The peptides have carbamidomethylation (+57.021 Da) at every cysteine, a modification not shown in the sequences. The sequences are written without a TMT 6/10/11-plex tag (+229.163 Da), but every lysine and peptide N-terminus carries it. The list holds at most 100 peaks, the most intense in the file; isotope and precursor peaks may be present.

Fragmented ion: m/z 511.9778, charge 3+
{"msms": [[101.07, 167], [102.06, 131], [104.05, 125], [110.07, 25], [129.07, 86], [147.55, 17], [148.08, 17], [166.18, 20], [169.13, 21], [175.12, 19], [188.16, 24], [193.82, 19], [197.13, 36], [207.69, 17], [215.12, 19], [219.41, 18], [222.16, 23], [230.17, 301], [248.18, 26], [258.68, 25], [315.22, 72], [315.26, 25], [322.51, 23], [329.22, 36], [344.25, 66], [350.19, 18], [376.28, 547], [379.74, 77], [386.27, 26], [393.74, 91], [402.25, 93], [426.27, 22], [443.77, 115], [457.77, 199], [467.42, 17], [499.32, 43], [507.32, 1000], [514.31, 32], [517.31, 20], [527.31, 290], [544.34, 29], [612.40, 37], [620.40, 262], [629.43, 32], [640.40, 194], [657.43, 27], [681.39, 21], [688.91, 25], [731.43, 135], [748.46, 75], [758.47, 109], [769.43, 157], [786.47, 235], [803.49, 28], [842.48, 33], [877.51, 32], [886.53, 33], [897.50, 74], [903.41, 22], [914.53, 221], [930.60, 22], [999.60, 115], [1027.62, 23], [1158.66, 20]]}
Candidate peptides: {"RGTLEQIMK": "very strong, 99%"}
PTMs: only the fixed ones
Chemical formula: C61[13C]8H122N16[15N]2O18S
Monoisotopic mass: 1532.9114 Da
Error: +0.1 ppm
Bond coverage: 7 of 8
Precursor neutral mass: 1532.912 Da
Order not shown by the fragments: G2-T3
Matched peaks: 101.07: immonium Q, 102.06: immonium E, 104.05: immonium M, 230.17: tag ion, 329.22: b4++, 376.28: y1, 386.27: b1, 393.74: b5++, 426.27: b2-NH3, 457.77: b6++, 507.32: y2, 514.31: b7++, 527.31: b3-NH3, 544.34: b3, 620.40: y3, 629.43: a4, 640.40: b4-NH3, 657.43: b4, 731.43: y4-NH3, 748.46: y4, 769.43: b5-NH3, 786.47: b5, 877.51: y5, 886.53: a6, 897.50: b6-NH3, 914.53: b6, 1027.62: b7, 1158.66: b8

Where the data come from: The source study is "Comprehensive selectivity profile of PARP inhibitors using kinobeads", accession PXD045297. The sample under study is from Homo sapiens. Recorded for this sample: material: lysate mix of HEK293, K-562, HepG2 cells and placenta; method: kinobeads pull-down, TMT labelled. enzyme=trypsin.